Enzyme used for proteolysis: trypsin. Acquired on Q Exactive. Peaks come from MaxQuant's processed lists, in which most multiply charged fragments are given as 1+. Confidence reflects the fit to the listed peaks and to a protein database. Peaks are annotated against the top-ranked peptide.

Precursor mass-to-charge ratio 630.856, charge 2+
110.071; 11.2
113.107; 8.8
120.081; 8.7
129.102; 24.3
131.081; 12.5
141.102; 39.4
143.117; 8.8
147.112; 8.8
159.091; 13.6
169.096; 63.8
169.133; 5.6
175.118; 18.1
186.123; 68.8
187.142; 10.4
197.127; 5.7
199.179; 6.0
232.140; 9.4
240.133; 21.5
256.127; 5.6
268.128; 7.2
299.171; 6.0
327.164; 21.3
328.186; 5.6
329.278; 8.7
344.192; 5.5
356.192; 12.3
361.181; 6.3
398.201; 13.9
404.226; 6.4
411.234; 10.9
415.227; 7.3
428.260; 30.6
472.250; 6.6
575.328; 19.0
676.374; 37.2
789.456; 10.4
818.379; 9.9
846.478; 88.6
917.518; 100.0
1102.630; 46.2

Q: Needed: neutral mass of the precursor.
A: Subtract 1.00728 from the m/z and multiply the result by 2: 1259.697 Da.

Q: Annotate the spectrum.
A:
917.52 → y_9
846.48 → y_8
1102.63 → y_10
676.37 → y_6
428.26 → y_4
327.16 → b_3-17
575.33 → y_5
175.12 → y_1
398.20 → b_4-17
131.08 → a_2
411.23 → y_4-17
789.46 → y_7
232.14 → y_2
120.08 → immonium F
415.23 → b_4
472.25 → b_5
197.13 → int. PV
169.13 → int. PV-28
344.19 → b_3

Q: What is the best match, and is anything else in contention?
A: SAK(cam)AGLTFPVGR
Assignment confidence: 0.90
Runners-up: none found

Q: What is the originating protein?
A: Histone H2A (DASC09_032250, A0AAV5QVS3, Saccharomycopsis crataegensis), residues 19 to 30.